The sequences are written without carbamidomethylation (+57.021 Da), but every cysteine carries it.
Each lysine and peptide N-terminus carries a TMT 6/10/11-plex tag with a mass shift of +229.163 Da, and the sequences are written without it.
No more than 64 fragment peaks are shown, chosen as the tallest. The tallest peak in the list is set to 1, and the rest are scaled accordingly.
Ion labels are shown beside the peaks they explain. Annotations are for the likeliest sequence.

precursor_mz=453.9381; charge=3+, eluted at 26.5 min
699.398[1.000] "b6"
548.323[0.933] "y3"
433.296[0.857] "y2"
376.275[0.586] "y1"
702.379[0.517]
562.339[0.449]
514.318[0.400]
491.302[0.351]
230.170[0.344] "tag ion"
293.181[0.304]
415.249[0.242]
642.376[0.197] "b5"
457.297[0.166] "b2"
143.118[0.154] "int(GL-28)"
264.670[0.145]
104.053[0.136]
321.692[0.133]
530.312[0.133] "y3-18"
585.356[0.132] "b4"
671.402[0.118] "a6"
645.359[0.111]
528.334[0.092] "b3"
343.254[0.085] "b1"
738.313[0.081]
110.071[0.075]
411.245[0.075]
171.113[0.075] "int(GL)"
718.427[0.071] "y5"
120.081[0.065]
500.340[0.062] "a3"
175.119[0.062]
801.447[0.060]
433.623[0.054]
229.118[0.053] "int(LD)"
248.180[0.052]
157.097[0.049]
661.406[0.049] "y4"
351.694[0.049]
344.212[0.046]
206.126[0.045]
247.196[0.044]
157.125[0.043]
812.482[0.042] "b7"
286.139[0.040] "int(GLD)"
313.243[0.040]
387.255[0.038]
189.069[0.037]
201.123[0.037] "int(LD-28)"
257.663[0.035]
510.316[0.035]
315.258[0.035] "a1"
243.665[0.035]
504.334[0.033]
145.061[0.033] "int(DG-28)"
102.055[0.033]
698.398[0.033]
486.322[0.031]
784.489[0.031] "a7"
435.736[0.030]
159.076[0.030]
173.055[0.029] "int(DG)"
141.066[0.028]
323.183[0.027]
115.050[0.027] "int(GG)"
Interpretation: LNAGGGLDGK
Probability correct: 99%
Modified residues: only the fixed ones
Mass error: +0.1 ppm
Matched intensity: 57%
Backbone bonds with an ion: 9 of 9
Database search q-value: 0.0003
Neutral mass: 1358.792 Da
Order not shown by the fragments: none

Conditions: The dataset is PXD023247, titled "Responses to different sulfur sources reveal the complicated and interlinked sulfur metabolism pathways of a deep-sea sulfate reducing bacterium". Material from Oceanidesulfovibrio marinus was analysed. Recorded for this sample: run type: fraction series; strain: CS1; material: cells. Digest: trypsin. Acquired on Q Exactive Plus with HCD.